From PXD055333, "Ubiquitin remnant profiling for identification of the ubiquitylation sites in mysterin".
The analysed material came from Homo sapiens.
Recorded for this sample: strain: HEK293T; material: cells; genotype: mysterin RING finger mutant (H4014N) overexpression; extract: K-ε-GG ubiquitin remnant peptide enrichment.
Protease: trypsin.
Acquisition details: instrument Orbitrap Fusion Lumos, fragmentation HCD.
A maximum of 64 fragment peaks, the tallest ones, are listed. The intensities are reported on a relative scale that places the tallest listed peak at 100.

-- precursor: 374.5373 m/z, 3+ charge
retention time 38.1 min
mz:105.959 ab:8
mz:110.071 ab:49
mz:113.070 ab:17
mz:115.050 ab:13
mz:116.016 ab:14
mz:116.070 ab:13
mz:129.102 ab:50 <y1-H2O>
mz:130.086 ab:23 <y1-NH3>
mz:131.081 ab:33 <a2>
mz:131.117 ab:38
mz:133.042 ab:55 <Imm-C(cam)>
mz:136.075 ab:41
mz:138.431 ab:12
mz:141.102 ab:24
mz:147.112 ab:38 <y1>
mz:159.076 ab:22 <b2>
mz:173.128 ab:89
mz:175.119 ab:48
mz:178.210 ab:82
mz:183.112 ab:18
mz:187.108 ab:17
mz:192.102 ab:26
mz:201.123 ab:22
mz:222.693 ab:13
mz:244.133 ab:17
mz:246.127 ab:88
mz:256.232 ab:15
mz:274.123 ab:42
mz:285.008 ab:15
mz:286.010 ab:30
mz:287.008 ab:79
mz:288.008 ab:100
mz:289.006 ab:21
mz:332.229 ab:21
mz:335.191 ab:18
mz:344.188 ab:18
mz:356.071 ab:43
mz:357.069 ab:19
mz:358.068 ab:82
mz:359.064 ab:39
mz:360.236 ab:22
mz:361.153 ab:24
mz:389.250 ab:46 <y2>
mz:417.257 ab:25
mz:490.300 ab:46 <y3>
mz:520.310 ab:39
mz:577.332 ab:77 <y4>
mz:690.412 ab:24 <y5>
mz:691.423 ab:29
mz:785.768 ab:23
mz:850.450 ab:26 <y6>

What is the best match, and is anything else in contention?
ASLC(+57.02)ISTK(+114.04)K (confidence 0.99)

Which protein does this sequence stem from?
Poly [ADP-ribose] polymerase 1 (PARP1, P09874), residues 426 to 434.

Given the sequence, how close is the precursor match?
Calc. m/z 374.5376, error -0.9 ppm.